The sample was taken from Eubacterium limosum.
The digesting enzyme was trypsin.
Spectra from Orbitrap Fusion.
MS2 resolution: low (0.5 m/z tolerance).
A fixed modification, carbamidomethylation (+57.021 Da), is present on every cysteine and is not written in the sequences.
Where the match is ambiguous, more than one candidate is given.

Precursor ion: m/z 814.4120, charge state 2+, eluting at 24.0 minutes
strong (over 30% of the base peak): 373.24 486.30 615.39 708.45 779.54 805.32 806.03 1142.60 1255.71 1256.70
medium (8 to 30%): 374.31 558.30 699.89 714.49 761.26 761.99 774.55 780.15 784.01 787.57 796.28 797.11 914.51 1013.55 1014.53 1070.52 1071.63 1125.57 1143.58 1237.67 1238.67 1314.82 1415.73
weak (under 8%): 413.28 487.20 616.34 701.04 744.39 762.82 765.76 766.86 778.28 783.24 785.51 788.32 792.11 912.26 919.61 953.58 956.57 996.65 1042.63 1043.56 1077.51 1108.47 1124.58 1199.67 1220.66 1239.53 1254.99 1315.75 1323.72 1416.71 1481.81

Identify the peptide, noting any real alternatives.
VITDEGGNQVELPEK, 99%

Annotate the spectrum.
y3 373.24
y3+i 374.31
y4 486.30
y4+i 487.20
b5 558.30
y5 or b6 615.39
y13^2 708.45
y6 714.49
prec-H2O^2 805.32
b9 914.51
y8 956.57
y9 or b10 1013.55
y10 1070.52
y10+i 1071.63
b11-H2O 1124.58
b11-NH3 1125.57
b11 1142.60
b11+i 1143.58
y11 1199.67
b12-H2O 1237.67
b12-NH3 1238.67
b12-NH3+i 1239.53
b12 1255.71
b12+i 1256.70
y12 1314.82
y12+i 1315.75
y13 1415.73
y13+i 1416.71
b14 1481.81

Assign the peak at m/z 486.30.
You are looking at y4 at m/z 486.30, which corresponds to the last 4 residues (LPEK), charge 1+.